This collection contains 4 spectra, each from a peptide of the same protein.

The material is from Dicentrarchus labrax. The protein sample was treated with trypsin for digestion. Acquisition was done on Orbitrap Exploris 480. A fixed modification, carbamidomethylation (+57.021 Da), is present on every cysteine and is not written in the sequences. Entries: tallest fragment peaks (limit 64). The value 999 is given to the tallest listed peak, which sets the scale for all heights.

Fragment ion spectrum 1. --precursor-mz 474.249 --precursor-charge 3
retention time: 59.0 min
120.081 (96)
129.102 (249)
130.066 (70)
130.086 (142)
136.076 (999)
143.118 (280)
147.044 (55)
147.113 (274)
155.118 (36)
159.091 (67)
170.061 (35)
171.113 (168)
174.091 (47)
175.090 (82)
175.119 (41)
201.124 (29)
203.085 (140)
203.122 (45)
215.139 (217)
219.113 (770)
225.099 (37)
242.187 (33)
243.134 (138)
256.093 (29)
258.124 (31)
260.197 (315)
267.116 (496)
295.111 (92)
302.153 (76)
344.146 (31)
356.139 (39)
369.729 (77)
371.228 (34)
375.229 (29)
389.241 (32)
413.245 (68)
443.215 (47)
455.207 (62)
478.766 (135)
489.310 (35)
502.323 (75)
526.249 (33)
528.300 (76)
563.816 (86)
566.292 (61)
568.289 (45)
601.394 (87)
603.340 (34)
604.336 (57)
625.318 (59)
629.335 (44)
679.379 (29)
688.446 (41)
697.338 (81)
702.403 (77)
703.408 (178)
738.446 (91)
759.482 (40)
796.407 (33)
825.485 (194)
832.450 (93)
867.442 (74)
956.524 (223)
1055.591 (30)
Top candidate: YMAVMSHVIELK
How sure: very strong
Close rivals: none in contention
Annotated peaks: 147.11 is y1, 260.20 is y2, 389.24 is y3, 502.32 is y4, 601.39 is y5, 738.45 is y6, 369.73 is y6^2, 825.49 is y7, 413.25 is y7^2, 956.52 is y8, 478.77 is y8^2, 1055.59 is y9, 528.30 is y9^2, 563.82 is y10^2, 629.34 is y11^2, 295.11 is b2, 129.10 is y1-18, 130.09 is y1-17, 242.19 is y2-18, 371.23 is y3-18, 267.12 is a2, 143.12 is int. AV-28, 171.11 is int. AV, 175.09 is int. MA-28, 203.09 is int. MA, 215.14 is int. IE-28, 225.10 is int. SH, 243.13 is int. IE, 302.15 is int. MAV, 356.14 is int. MSH, 455.21 is int. VMSH, 136.08 is Y immonium

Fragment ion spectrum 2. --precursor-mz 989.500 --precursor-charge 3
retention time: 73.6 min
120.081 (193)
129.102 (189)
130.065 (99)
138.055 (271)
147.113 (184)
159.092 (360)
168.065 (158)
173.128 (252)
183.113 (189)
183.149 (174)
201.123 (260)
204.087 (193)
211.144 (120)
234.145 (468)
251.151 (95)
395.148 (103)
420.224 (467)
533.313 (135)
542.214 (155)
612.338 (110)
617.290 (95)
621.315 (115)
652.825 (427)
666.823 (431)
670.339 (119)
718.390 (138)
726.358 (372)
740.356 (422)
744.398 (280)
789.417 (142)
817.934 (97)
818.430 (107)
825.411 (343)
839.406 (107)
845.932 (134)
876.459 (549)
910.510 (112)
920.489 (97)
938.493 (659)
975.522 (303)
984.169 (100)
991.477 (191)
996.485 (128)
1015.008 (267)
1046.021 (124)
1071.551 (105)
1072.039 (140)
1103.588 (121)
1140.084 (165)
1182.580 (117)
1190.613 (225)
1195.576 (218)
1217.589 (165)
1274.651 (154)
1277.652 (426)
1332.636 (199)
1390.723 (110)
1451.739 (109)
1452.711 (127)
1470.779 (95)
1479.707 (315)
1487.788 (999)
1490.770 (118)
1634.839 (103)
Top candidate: VTEGSTIHLPCHFPLSSQVSANALWSK
How sure: very strong
Close rivals: none in contention
Annotated peaks: 147.11 is y1, 234.15 is y2, 420.22 is y3, 533.31 is y4, 718.39 is y6, 789.42 is y7, 876.46 is y8, 975.52 is y9, 1103.59 is y10, 1190.61 is y11, 1277.65 is y12, 1390.72 is y13, 1487.79 is y14, 744.40 is y14^2, 1634.84 is y15, 817.93 is y15^2, 1015.01 is y18^2, 1071.55 is y19^2, 1140.08 is y20^2, 201.12 is b2, 825.41 is b8, 938.49 is b9, 1195.58 is b11, 1332.64 is b12, 666.82 is b12^2, 1479.71 is b13, 740.36 is b13^2, 996.49 is b18^2, 1046.02 is b19^2, 1217.59 is b23^2, 129.10 is y1-18, 183.11 is b2-18, 670.34 is b7-18, 920.49 is b9-18, 173.13 is a2, 183.15 is int. LP-28, 211.14 is int. LP, 251.15 is int. IH, 395.15 is int. PCH, 542.21 is int. PCHF, 612.34 is int. PLSSQV, 120.08 is F immonium, 159.09 is W immonium, 818.43 is y15^2+i

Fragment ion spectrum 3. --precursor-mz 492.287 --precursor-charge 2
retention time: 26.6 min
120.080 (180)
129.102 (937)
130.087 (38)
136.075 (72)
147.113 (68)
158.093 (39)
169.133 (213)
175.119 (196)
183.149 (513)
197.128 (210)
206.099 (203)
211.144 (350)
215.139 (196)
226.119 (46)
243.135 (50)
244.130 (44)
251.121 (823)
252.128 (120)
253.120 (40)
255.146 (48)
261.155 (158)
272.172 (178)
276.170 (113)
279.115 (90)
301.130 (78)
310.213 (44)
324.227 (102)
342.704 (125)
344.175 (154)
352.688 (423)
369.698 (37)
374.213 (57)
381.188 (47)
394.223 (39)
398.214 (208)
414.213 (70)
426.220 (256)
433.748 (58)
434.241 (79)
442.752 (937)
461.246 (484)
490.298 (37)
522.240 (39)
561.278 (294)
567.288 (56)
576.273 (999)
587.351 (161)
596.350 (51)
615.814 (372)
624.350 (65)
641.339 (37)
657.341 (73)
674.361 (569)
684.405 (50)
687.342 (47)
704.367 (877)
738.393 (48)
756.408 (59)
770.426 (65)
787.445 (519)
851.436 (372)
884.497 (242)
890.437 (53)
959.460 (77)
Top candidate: VPLLYHNK
How sure: very strong
Close rivals: none in contention
Annotated peaks: 147.11 is y1, 261.16 is y2, 398.21 is y3, 561.28 is y4, 674.36 is y5, 787.45 is y6, 394.22 is y6^2, 884.50 is y7, 442.75 is y7^2, 197.13 is b2, 310.21 is b3, 129.10 is y1-18, 130.09 is y1-17, 244.13 is y2-17, 381.19 is y3-17, 657.34 is y5-17, 770.43 is y6-17, 434.24 is y7-17^2, 169.13 is a2, 324.23 is int. PLL, 414.21 is int. LYH, 624.35 is int. PLLYH, 738.39 is int. PLLYHN, 136.08 is Y immonium

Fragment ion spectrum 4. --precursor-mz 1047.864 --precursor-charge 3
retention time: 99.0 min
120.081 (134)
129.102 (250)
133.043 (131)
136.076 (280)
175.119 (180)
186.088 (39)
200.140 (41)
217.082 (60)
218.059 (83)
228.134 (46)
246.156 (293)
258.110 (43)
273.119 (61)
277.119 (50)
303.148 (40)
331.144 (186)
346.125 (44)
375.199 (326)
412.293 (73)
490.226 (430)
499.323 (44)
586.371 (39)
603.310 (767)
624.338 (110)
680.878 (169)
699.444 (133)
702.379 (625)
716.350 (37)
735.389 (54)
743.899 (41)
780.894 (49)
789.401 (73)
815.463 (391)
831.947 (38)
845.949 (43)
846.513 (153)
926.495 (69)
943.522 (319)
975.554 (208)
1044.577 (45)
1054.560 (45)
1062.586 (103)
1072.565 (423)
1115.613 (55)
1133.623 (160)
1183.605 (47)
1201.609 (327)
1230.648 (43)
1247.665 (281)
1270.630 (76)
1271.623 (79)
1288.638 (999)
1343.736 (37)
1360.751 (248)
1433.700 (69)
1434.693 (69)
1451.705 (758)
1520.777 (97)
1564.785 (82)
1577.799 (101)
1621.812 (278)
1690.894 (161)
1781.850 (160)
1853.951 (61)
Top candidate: KLGLSSLFESANLCGLYSEEQLVLDEAR
How sure: very strong
Close rivals: none in contention
Annotated peaks: 175.12 is y1, 246.16 is y2, 375.20 is y3, 490.23 is y4, 603.31 is y5, 702.38 is y6, 815.46 is y7, 943.52 is y8, 1072.57 is y9, 1201.61 is y10, 1288.64 is y11, 1451.71 is y12, 1564.79 is y13, 1621.81 is y14, 1781.85 is y15, 412.29 is b4, 499.32 is b5, 699.44 is b7, 846.51 is b8, 975.55 is b9, 1062.59 is b10, 1133.62 is b11, 1247.67 is b12, 624.34 is b12^2, 1360.75 is b13, 680.88 is b13^2, 1520.78 is b14, 1577.80 is b15, 789.40 is b15^2, 1690.89 is b16, 845.95 is b16^2, 1853.95 is b17, 926.50 is y8-17, 1054.56 is y9-18, 1183.61 is y10-18, 1270.63 is y11-18, 1271.62 is y11-17, 1433.70 is y12-18, 1044.58 is b10-18, 1115.61 is b11-18, 1230.65 is b12-17, 780.89 is b15-17^2, 186.09 is int. AN, 200.14 is int. NL-28, 217.08 is int. ES, 218.06 is int. CG, 228.13 is int. NL, 258.11 is int. EQ, 273.12 is int. SAN, 277.12 is int. FE, 331.14 is int. LCG, 346.13 is int. SEE, 120.08 is F immonium, 133.04 is C(cam) immonium, 136.08 is Y immonium, 1434.69 is y12-18+i

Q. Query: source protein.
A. Serpin peptidase inhibitor, clade G (C1 inhibitor), member 1 (serping1, A0A8C4IUI1).

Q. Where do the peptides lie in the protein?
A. VTEGSTIHLPCHFPLSSQVSANALWSK (115-141), VPLLYHNK (421-428), YMAVMSHVIELK (429-440), KLGLSSLFESANLCGLYSEEQLVLDEAR (515-542).

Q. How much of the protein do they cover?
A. Residues covered: 75; residues in the protein: 598; coverage: 13%.